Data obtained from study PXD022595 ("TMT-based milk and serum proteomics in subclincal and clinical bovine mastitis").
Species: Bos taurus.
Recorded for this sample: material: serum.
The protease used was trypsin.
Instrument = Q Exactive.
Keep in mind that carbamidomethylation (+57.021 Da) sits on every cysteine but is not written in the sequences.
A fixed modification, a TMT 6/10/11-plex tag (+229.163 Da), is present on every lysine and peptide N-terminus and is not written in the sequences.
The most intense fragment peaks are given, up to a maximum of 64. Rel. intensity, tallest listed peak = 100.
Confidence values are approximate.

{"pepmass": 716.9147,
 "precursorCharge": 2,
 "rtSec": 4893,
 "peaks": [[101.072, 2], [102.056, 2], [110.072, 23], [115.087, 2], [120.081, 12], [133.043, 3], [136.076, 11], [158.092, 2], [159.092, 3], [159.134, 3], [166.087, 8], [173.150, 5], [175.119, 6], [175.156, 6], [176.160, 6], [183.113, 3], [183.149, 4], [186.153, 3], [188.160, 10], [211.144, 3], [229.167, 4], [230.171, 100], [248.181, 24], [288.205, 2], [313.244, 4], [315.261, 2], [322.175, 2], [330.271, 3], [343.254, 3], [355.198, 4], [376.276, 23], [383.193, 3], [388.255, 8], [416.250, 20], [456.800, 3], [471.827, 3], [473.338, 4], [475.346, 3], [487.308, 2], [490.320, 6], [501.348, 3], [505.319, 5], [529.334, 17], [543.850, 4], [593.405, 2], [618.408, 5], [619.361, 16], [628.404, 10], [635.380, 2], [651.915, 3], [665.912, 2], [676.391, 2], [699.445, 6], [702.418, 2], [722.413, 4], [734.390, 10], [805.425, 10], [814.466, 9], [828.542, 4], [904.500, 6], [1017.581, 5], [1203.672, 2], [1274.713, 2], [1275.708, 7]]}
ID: WLVAN(+0.98)ENK
Confidence: high
PTMs: deamidation on N5
Intensity explained: 53%
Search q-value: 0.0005
Observed mass: 1431.815 Da
Fragment matches:
102.056	imm. E
159.092	imm. W
230.171	cleaved tag
376.276	y1
388.255	a1
416.250	b1
490.320	y2
529.334	b2
619.361	y3
628.404	b3
699.445	b4
734.390	y4
805.425	y5
814.466	b5
904.500	y6
1017.581	y7